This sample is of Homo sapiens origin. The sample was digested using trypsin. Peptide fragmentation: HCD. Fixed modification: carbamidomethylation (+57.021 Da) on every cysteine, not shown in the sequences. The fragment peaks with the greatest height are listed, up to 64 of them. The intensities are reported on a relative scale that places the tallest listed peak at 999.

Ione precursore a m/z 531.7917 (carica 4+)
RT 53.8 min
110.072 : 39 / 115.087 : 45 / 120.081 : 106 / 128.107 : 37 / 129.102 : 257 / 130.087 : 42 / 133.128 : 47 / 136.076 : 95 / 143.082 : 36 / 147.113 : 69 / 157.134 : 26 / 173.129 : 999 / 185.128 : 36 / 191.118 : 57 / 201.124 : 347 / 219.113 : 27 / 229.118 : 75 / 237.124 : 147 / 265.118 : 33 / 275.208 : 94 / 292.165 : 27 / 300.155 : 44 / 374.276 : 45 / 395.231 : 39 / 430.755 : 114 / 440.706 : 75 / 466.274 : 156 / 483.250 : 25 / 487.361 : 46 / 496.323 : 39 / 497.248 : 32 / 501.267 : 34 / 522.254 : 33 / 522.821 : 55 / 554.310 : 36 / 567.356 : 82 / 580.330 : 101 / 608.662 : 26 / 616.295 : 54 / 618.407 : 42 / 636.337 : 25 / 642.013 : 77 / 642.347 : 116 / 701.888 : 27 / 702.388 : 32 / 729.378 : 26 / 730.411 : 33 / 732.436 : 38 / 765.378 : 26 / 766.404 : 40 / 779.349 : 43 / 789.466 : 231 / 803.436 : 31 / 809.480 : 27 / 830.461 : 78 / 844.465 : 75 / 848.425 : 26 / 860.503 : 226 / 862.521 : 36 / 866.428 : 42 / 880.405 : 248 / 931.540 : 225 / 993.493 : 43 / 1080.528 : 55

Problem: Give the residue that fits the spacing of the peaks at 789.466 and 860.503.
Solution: The observed gap, 71.037, agrees with the residue mass of alanine (A), 71.037.

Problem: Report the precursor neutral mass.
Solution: Computed: 2123.138 Da. Method: (m/z − 1.00728) × 4.

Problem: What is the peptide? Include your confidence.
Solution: SLTYKESGVDIAAGNMLVKK
Reliability: very high, 99%
Other contenders: -

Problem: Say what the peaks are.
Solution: internal-AA-CO = 115.087; y1-H2O = 129.102; y1-NH3 = 130.087; Y immonium = 136.076; internal-AA = 143.082; y1 = 147.113; internal-IA-CO = 157.134; a2 = 173.129; internal-IA = 185.128; b2 = 201.124; internal-DI = 229.118; internal-TY-CO = 237.124; internal-TY = 265.118; y2 = 275.208; internal-YK = 292.165; internal-DIA = 300.155; y3 = 374.276; y8++ = 430.755; y9++ = 466.274; b9++ = 483.250; y4 = 487.361; internal-TYKE = 522.254; y10++ = 522.821; y11++ = 580.330; y5 = 618.407; y18+++ = 642.013; y18+++ 13C = 642.347; y14++ = 701.888; y14++ 13C = 702.388; y7 = 789.466; y16++ = 830.461; y8 = 860.503; b8 = 866.428; y9 = 931.540; b10 = 1080.528

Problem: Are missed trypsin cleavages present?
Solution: n = 2; after K5 and K19.